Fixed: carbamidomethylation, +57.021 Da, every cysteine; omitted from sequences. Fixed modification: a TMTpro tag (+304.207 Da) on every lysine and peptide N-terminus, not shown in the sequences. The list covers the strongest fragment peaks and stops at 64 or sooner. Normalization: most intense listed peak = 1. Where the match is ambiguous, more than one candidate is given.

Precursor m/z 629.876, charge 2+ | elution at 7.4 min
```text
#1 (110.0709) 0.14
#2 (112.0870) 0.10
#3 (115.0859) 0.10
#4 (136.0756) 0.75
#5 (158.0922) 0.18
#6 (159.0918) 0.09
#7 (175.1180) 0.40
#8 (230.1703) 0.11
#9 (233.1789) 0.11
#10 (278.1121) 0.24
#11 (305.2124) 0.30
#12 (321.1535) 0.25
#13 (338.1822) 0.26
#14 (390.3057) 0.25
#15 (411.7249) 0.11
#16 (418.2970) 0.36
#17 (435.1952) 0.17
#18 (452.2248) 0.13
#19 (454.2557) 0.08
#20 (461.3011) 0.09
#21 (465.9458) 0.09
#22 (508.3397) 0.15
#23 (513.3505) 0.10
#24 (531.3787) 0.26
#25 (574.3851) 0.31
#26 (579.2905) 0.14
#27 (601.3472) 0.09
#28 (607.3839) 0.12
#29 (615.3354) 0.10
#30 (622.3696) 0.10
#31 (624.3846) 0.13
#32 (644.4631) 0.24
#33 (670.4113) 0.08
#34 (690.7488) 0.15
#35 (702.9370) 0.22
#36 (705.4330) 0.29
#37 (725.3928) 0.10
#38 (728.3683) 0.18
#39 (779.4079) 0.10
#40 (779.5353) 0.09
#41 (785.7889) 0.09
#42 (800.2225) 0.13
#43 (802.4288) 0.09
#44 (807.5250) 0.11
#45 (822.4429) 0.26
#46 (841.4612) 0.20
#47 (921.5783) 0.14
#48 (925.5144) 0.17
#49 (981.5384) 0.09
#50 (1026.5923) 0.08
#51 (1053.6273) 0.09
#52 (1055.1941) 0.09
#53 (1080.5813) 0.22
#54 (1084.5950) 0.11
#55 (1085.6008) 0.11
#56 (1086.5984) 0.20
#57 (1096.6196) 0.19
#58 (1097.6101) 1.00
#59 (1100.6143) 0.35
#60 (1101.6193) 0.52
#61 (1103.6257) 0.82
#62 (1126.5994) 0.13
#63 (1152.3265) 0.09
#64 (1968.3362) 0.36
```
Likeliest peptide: IILYNYR [0.99]
Calculated monoisotopic mass: 1257.7406 Da
Cleavages seen: 6 of 6
Precursor neutral mass: 1257.737 Da
Termini: one end was not made by the enzyme
Stretches of unproven order: none
Ions assigned:
```text
#1 (110.0709) 0.14 "unassigned"
#2 (112.0870) 0.10 "Imm-R-NH3"
#3 (115.0859) 0.10 "unassigned"
#4 (136.0756) 0.75 "Imm-Y"
#5 (158.0922) 0.18 "y1-NH3"
#6 (159.0918) 0.09 "unassigned"
#7 (175.1180) 0.40 "y1"
#8 (230.1703) 0.11 "unassigned"
#9 (233.1789) 0.11 "unassigned"
#10 (278.1121) 0.24 "unassigned"
#11 (305.2124) 0.30 "whole tag"
#12 (321.1535) 0.25 "y2-NH3"
#13 (338.1822) 0.26 "y2"
#14 (390.3057) 0.25 "a1"
#15 (411.7249) 0.11 "unassigned"
#16 (418.2970) 0.36 "b1"
#17 (435.1952) 0.17 "y3-NH3"
#18 (452.2248) 0.13 "y3"
#19 (454.2557) 0.08 "unassigned"
#20 (461.3011) 0.09 "unassigned"
#21 (465.9458) 0.09 "unassigned"
#22 (508.3397) 0.15 "unassigned"
#23 (513.3505) 0.10 "unassigned"
#24 (531.3787) 0.26 "b2"
#25 (574.3851) 0.31 "unassigned"
#26 (579.2905) 0.14 "unassigned"
#27 (601.3472) 0.09 "unassigned"
#28 (607.3839) 0.12 "unassigned"
#29 (615.3354) 0.10 "unassigned"
#30 (622.3696) 0.10 "unassigned"
#31 (624.3846) 0.13 "unassigned"
#32 (644.4631) 0.24 "b3"
#33 (670.4113) 0.08 "unassigned"
#34 (690.7488) 0.15 "unassigned"
#35 (702.9370) 0.22 "unassigned"
#36 (705.4330) 0.29 "unassigned"
#37 (725.3928) 0.10 "unassigned"
#38 (728.3683) 0.18 "y5"
#39 (779.4079) 0.10 "unassigned"
#40 (779.5353) 0.09 "a4"
#41 (785.7889) 0.09 "unassigned"
#42 (800.2225) 0.13 "unassigned"
#43 (802.4288) 0.09 "unassigned"
#44 (807.5250) 0.11 "b4"
#45 (822.4429) 0.26 "unassigned"
#46 (841.4612) 0.20 "y6"
#47 (921.5783) 0.14 "b5"
#48 (925.5144) 0.17 "unassigned"
#49 (981.5384) 0.09 "unassigned"
#50 (1026.5923) 0.08 "unassigned"
#51 (1053.6273) 0.09 "unassigned"
#52 (1055.1941) 0.09 "unassigned"
#53 (1080.5813) 0.22 "unassigned"
#54 (1084.5950) 0.11 "unassigned"
#55 (1085.6008) 0.11 "unassigned"
#56 (1086.5984) 0.20 "unassigned"
#57 (1096.6196) 0.19 "unassigned"
#58 (1097.6101) 1.00 "unassigned"
#59 (1100.6143) 0.35 "unassigned"
#60 (1101.6193) 0.52 "unassigned"
#61 (1103.6257) 0.82 "unassigned"
#62 (1126.5994) 0.13 "unassigned"
#63 (1152.3265) 0.09 "unassigned"
#64 (1968.3362) 0.36 "unassigned"
```

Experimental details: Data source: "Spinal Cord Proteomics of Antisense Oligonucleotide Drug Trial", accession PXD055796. Sample origin: Homo sapiens. Sample conditions: run type: fraction series; material: spinal cord tissue; extract: high-pH reversed-phase peptide fraction; fraction: 25. The peptides result from digestion with trypsin. The spectra come from Orbitrap Astral, and fragmentation was by HCD.